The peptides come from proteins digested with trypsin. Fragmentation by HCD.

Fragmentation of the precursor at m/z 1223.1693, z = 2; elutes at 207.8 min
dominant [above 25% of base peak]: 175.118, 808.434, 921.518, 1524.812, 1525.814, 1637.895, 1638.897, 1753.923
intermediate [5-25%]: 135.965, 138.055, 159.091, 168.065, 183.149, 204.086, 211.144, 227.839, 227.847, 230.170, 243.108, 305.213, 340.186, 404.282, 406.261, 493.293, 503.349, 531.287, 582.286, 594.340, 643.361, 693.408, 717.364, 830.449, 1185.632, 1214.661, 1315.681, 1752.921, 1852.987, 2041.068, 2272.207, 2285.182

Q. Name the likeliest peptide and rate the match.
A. (tmtpro)-TSTVDLPIENQLLWQIDR
Match confidence: very strong
Not ruled out: -

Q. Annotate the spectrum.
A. 159.091: immonium W | 175.118: y1 | 183.149: int. LP-CO | 211.144: int. LP | 243.108: int. NQ | 305.213: cleaved tag | 340.186: int. PIE | 406.261: b1 | 493.293: b2 | 531.287: y4 | 582.286: int. PIENQ | 594.340: b3 | 693.408: b4 | 717.364: y5 | 808.434: b5 | 830.449: y6 | 921.518: b6 | 1185.632: y9 | 1214.661: precursor-NH3++ | 1524.812: y12 | 1637.895: y13 | 1752.921: y14

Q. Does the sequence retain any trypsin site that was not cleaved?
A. No, none.

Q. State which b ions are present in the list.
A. b1, b2, b3, b4, b5 and b6.